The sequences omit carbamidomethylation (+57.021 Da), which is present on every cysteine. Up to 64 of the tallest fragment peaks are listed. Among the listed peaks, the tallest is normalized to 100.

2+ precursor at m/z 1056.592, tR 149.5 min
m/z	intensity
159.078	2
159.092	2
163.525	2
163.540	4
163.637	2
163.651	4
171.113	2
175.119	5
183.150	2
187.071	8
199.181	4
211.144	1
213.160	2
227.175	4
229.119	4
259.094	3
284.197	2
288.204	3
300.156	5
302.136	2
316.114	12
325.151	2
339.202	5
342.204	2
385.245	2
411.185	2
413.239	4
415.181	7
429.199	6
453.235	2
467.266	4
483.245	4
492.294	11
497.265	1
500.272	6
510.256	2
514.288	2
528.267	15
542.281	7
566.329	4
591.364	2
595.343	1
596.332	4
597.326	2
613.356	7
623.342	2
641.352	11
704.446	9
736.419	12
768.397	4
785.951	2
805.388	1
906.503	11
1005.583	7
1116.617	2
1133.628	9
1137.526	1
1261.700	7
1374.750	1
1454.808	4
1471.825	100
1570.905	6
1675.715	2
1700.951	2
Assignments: 175.119 is y1, 288.204 is y2, 492.294 is y4, 591.364 is y5, 704.446 is y6, 906.503 is y8, 1005.583 is y9, 1133.628 is y10, 1261.700 is y11, 1471.825 is y13, 736.419 is y13^2, 1570.905 is y14, 785.951 is y14^2, 227.175 is b2, 284.197 is b3, 413.239 is b4, 542.281 is b5, 641.352 is b6, 1116.617 is y10-17, 1454.808 is y13-17, 623.342 is b6-18, 199.181 is a2, 385.245 is a4, 514.288 is a5, 613.356 is a6, 159.078 is internal-GE-28, 171.113 is internal-LG, 183.150 is internal-PL-28, 187.071 is internal-GE, 211.144 is internal-PL, 213.160 is internal-IV, 229.119 is internal-EV, 259.094 is internal-EE, 300.156 is internal-LGE, 302.136 is internal-VSD, 316.114 is internal-GEE, 339.202 is internal-PLQ, 415.181 is internal-GEEV, 429.199 is internal-LGEE, 566.329 is internal-PLQQV
Peptide call: LLGEEVPLQQVSDIVGFLR, probability 0.99
Formula: C96H158N24O29
Calculated monoisotopic mass: 2111.1627 Da
Share of listed intensity explained: 81%
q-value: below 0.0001
Source protein: Protein farnesyltransferase subunit beta (NEMVEDRAFT_v1g161979, A7RRP9)
Protein positions: 93-111
Neutral mass: 2111.169 Da
Order not shown by the fragments: P7-L8, S12-D13, G16-F17

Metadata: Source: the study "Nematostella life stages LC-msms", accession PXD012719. Material from Nematostella vectensis was analysed. The proteins had been digested by trypsin. MS/MS on Q Exactive, fragmentation by HCD.